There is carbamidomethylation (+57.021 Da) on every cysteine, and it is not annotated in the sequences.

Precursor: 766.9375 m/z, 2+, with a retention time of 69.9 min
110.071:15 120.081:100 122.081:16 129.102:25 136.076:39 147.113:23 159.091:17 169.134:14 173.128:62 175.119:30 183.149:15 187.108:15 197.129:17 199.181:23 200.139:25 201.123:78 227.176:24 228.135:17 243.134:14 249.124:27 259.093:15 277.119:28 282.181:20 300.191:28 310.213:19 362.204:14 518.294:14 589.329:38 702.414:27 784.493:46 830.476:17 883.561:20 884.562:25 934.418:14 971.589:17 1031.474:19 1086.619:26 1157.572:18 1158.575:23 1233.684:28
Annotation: 147.113: y1 +K, 884.562: y9, 971.589: y10 +S, 1086.619: y11 +D, 1233.684: y12 +F, 201.123: b2 +TV, 300.191: b3 +V, 129.102: y1-H2O, 282.181: b3-H2O, 173.128: a2, 120.081: immonium F
ID: TVVFDSGLQGVIGLK
Confidence: 90%
Modified residues: none; Calculated mass: 1531.8610 Da; Precursor error: -0.4 ppm; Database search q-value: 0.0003; Organism: Dehalobacter restrictus; Order taken from the database: T1-V2, G7-L14

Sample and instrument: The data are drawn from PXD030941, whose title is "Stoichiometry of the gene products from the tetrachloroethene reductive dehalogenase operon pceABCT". This sample is of Dehalobacter restrictus origin. For digestion, trypsin was used. Spectra were acquired by HCD fragmentation; the instrument was Orbitrap Exploris 480.